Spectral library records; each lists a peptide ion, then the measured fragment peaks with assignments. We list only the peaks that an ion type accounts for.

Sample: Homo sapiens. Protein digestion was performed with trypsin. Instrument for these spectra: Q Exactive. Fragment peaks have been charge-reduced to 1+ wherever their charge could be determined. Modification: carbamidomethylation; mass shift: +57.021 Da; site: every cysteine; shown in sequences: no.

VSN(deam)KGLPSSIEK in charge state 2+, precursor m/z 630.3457
    129.102 1.000 = y1-H2O
    130.086 0.271 = y1-NH3
    147.113 0.332 = y1
    159.113 0.070 = a2
    187.106 0.064 = b2
    258.145 0.078 = y2-H2O
    276.155 0.064 = y2
    331.158 0.077 = internal SN(deam)K
    479.780 0.267 = y9^2+
    528.290 0.068 = y10-H2O^2+
    600.334 0.077 = b6
    660.353 0.548 = y6
    830.462 0.538 = y8
    1073.581 0.332 = y10
    1160.613 0.404 = y11
Chance of being right: 99%

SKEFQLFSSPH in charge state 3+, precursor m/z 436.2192
    101.071 0.095 = imm(Q)
    102.055 0.056 = imm(E)
    110.071 0.165 = imm(H)
    120.081 1.000 = imm(F)
    156.077 0.347 = y1
    185.092 0.014 = internal SP
    216.134 0.057 = b2
    235.119 0.253 = y2-H2O
    253.129 0.558 = y2
    276.133 0.017 = internal FQ
    287.634 0.023 = y5^2+
    327.166 0.054 = b3-H2O
    340.160 0.054 = y3
    345.177 0.080 = b3
    387.168 0.014 = internal EFQ-H2O
    405.175 0.019 = internal EFQ
    409.184 0.017 = y4-H2O
    427.193 0.191 = y4
    464.252 0.015 = a4
    492.243 0.045 = b4
    556.254 0.027 = y5-H2O
    574.262 0.157 = y5
    603.275 0.024 = b5-NH3
    620.303 0.027 = b5
    687.346 0.027 = y6
    798.371 0.014 = y7-NH3
Chance of being right: 99%

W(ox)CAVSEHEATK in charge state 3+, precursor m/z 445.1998
    102.055 0.215 = imm(E)
    110.071 0.560 = imm(H)
    129.102 0.408 = y1-H2O
    130.086 0.272 = y1-NH3
    133.043 0.075 = imm(C(cam))
    147.113 0.301 = y1
    159.092 0.217 = imm(W)
    175.086 1.000 = a1
    293.153 0.086 = y5^2+
    319.196 0.084 = y3
    335.117 0.130 = a2
    363.111 0.208 = b2
    416.138 0.055 = b3-H2O
    434.150 0.067 = b3
    448.239 0.090 = y4
    450.724 0.057 = y8^2+
    483.184 0.089 = internal SEHE
    486.239 0.061 = y9^2+
    499.196 0.160 = b8-H2O^2+
    508.199 0.074 = b8^2+
    534.709 0.077 = b9-H2O^2+
    585.297 0.211 = y5
    714.346 0.082 = y6
    801.373 0.669 = y7
    900.442 0.077 = y8
Chance of being right: 90%

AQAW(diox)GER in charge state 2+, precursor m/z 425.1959
    84.045 0.135 = imm(E-H2O)
    101.071 0.039 = imm(Q)
    102.055 0.046 = imm(E)
    112.087 0.045 = imm(R-NH3)
    158.092 0.136 = y1-NH3
    172.107 0.154 = a2
    175.119 0.497 = y1
    183.076 0.708 = b2-NH3
    187.071 0.023 = internal GE
    200.103 1.000 = b2
    271.140 0.097 = b3
    287.137 0.031 = y2-NH3
    304.160 0.046 = y2
    344.154 0.033 = y3-NH3
    361.183 0.991 = y3
    380.672 0.110 = y6-H2O^2+
    561.239 0.175 = y4-H2O
    579.252 0.048 = y4
    632.275 0.177 = y5-H2O
    650.290 0.321 = y5
    761.316 0.029 = y6-NH3
Chance of being right: 90%